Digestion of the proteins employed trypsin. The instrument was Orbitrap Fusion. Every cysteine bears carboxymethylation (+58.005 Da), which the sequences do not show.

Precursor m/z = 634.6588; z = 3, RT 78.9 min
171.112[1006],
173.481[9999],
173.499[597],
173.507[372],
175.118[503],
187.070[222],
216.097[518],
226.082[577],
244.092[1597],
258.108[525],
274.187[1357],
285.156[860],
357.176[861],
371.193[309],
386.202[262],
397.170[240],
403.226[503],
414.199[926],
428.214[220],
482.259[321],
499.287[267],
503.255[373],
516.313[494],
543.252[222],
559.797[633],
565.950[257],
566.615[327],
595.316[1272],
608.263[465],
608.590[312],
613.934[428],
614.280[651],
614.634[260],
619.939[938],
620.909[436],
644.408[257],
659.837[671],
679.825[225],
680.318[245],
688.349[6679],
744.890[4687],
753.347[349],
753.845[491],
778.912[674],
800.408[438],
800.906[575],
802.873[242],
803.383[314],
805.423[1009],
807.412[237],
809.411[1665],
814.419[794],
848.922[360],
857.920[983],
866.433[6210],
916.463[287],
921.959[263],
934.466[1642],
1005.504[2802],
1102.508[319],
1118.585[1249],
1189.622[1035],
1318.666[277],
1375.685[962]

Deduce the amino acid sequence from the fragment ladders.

Charge 3+ and m/z 634.6588 put the neutral mass of the precursor at 1900.955 Da.

y series, C-terminal end first, starting from the mass of water plus a proton (19.018):
y1 175.118: +156.100 = R
y2 274.187: +99.069 = V
y3 403.226: +129.039 = E
y4 516.313: +113.087 = L/I
y5 644.408: +128.095 = K
y6 805.423: +161.015 = C(+58.01)
y7 934.466: +129.043 = E
y8 1005.504: +71.038 = A
y9 1118.585: +113.081 = L/I
y10 1189.622: +71.037 = A
y11 1318.666: +129.044 = E
y12 1375.685: +57.019 = G
From the last y ion up to MH+: 526.28 = a stretch that the mass alone does not identify

b ladder as read from the N-terminus, with a proton (1.007) as the base:
b2 171.112: +170.105 = a gap, perhaps A + V, or G + L/I
b3 285.156: +114.044 = N
b4 414.199: +129.043 = E

From b 414.199, y 1375.685 and the neutral mass: 113.09 = L/I

The steps fix <gap 170.105>NELGEALAECKLEVR, where a mass stands for residues that they leave open. Mass does not tell L from I, so L stands for either.

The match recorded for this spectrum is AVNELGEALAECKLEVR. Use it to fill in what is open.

170.105 = AV (calculated 170.106)
The whole peptide comes to 1900.956 Da, against 1900.955 measured.

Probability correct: 99%
Peak labels:
y12++ 688.349
y15++ 866.433
y13++ 744.890
y8 1005.504
y14++ 809.411
y7 934.466
internal-NE 244.092
y2 274.187
y10++ 595.316
y9 1118.585
y10 1189.622
y6 805.423
b2 171.112
y15-NH3++ 857.920
y12 1375.685
b4 414.199
internal-NEL 357.176
b3 285.156
y11++ 659.837
y9++ 559.797
internal-NE-H2O 226.082
y14-H2O++ M+1 800.906
internal-GEA 258.108
internal-NE-CO 216.097
y3 403.226
y1 175.118
y4 516.313
y14-H2O++ 800.408
y8++ 503.255
internal-LGEA 371.193
y7-H2O 916.463
y11 1318.666
y4-NH3 499.287
y3-NH3 386.202
y5 644.408
b4-NH3 397.170
internal-GE 187.070